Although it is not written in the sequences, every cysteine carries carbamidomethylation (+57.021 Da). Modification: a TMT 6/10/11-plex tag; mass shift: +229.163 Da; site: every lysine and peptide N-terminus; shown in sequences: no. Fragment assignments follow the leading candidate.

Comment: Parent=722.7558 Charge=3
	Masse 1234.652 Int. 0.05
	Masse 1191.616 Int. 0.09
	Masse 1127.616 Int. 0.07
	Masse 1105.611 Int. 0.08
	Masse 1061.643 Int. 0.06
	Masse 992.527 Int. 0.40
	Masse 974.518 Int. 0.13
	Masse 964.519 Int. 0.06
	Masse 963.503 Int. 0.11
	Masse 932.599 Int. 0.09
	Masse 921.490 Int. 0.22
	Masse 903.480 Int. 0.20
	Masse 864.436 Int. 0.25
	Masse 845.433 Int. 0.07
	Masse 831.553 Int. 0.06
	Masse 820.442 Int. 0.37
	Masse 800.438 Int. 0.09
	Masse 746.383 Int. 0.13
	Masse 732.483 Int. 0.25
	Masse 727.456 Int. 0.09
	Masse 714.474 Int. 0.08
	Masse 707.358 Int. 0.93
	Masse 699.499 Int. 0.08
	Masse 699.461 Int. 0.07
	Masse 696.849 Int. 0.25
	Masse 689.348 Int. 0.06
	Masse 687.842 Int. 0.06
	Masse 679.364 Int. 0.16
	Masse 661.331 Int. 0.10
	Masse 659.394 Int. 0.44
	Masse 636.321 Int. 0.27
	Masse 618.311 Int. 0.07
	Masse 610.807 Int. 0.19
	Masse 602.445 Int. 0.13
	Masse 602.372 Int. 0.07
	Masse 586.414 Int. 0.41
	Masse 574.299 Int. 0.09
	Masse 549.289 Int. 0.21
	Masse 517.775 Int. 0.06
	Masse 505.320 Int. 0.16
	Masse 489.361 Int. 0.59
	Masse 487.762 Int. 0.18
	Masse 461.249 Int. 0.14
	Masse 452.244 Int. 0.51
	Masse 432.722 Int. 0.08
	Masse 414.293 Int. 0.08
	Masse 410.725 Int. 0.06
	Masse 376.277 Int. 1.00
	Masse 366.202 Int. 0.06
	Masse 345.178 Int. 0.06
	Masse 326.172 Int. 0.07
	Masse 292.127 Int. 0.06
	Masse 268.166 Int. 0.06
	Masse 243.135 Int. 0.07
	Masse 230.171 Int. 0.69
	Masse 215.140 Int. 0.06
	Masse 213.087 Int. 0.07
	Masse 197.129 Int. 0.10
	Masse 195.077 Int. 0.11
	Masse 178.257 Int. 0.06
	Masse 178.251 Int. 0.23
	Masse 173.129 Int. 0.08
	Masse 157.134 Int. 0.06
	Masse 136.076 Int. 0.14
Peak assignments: {"136.08": "imm(Y)", "230.17": "cleaved tag", "376.28": "y1", "414.29": "b2", "489.36": "y2", "586.41": "y3", "602.37": "b4", "699.50": "y4", "800.44": "b6-CH4SO", "864.44": "b6", "963.50": "b7", "1127.62": "b9-CH4SO", "1191.62": "b9"}
Peptide: AISTM[Oxidation]DVIDYIIPLK (confidence 0.99)
PTMs: oxidation on M5; Formula: C94[13C]8H170N18[15N]2O28S; Calculated mass: 2165.2423 Da; Precursor mass error: +1.5 ppm; Intensity explained: 32%; Bond coverage: 9 of 14; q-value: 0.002; Protein: FMN-binding domain protein (Dhaf_0025, B8FXY9); Protein positions: 186-200; Order taken from the database: A1-I2, S3-T4, M5-D6, I8-D9, Y10-I11

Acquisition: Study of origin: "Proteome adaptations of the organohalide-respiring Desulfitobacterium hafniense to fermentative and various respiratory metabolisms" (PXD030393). The sample derives from Desulfitobacterium hafniense DCB-2. Sample details: strain: DCB-2; material: cells; extract: OFF-Gel peptide fraction; fraction: 01. The protease here was trypsin. Note that the data were acquired on Orbitrap Fusion Lumos with HCD fragmentation.